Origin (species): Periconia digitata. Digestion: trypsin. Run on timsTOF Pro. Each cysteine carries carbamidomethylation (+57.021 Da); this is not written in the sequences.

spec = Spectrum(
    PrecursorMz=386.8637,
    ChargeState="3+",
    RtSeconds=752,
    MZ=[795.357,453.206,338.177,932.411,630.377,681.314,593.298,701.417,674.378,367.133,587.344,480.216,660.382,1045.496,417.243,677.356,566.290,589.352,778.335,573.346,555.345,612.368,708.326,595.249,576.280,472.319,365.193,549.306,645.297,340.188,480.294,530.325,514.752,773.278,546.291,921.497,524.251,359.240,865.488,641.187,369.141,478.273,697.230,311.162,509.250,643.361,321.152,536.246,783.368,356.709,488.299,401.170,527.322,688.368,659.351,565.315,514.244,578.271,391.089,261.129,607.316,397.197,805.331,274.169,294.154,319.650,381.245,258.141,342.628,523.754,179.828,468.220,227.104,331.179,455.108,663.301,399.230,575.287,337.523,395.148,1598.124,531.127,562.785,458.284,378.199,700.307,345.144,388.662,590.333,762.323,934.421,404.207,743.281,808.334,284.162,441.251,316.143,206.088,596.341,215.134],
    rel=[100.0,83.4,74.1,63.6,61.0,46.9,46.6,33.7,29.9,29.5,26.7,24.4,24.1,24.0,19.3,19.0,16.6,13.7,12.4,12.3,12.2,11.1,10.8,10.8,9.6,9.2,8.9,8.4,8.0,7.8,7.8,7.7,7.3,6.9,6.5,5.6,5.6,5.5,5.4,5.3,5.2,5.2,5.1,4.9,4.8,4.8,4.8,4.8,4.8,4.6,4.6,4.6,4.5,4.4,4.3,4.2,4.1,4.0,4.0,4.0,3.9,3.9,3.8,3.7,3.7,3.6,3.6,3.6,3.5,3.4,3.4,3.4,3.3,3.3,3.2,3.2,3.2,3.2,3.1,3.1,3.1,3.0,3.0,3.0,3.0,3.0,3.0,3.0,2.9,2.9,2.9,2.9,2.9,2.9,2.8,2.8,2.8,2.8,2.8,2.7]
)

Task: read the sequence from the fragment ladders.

In neutral form, the 3+ precursor at m/z 386.8637 has a mass of 1157.569 Da.

y series, reading in from the C-terminus, initial value water plus a proton (19.018):
y2 338.177: +319.159 = maybe R + Y; order not shown
y3 453.206: +115.029 = D
y4 566.290: +113.084 = L/I
y5 681.314: +115.024 = D
y6 795.357: +114.043 = N
y7 932.411: +137.054 = H
y8 1045.496: +113.085 = L/I
MH+ minus the last y ion: 113.08 = L/I

b-ion series, N-terminus onward, starting at 1.007 (a proton):
b 478.273: +477.266 = unidentified residues
b 593.298: +115.025 = D

So far the sequence reads LLHNDLD<319.159>, with masses in place of the unread parts. L is written for L/I.

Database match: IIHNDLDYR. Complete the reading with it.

319.159 Da is YR, whose residues add up to 319.164.
Whole peptide: calculated 1157.583 Da, measured 1157.569.

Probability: 0.99
Ion assignments: y3++ = 227.104, y2-NH3 = 321.152, y2 = 338.177, internal HND = 367.133, y3 = 453.206, b4 = 478.273, internal IHND = 480.216, y8-H2O++ = 514.244, y4 = 566.290, b5-H2O = 575.287, b5-NH3 = 576.280, b5 = 593.298, y5-H2O = 663.301, y5 = 681.314, b6-H2O = 688.368, y6-NH3 = 778.335, y6 = 795.357, y7 = 932.411, y8 = 1045.496